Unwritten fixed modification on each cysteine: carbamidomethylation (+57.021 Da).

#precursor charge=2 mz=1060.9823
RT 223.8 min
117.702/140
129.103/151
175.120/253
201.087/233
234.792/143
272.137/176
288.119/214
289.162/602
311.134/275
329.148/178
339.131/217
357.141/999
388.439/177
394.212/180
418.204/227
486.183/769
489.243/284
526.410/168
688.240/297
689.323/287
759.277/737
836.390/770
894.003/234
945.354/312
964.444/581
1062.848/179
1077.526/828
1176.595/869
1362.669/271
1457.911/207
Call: [Gln->pyro-Glu]-QSSAESDAWVLQFAEAENR
Probability correct: 0.99
Modified residues: cyclisation to pyroglutamate on the N-terminus; Formula: C91H133N25O34; Calculated monoisotopic mass: 2119.9447 Da; Matched intensity: 83%; Cleavages seen: 13 of 18; From protein: Putative nucleotidyltransferase MAB21L1 (MAB21L1, Q13394); Location: 222-240; Organism: Homo sapiens; Measured neutral mass: 2119.950 Da; Order taken from the database: Q1-A4, S6-D7, A14-E15
Ions assigned: 175.120 = y1, 289.162 = y2, 418.204 = y3, 489.243 = y4, 689.323 = y6, 836.390 = y7, 964.444 = y8, 1077.526 = y9, 1176.595 = y10, 1362.669 = y11, 357.141 = b4, 486.183 = b5, 688.240 = b7, 759.277 = b8, 945.354 = b9, 272.137 = y2-NH3, 339.131 = b4-H2O, 329.148 = a4, 201.087 = internal-AE, 288.119 = internal-SAE

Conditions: In terms of species, the sample is from Homo sapiens. Conditions of this sample: material: fibroblast cells; treatment: interleukin 1-beta; extract: nuclear protein fraction; method: data-dependent LC-MS/MS, Q Exactive, label-free. The digesting enzyme was trypsin. The technique used to fragment the peptides was HCD.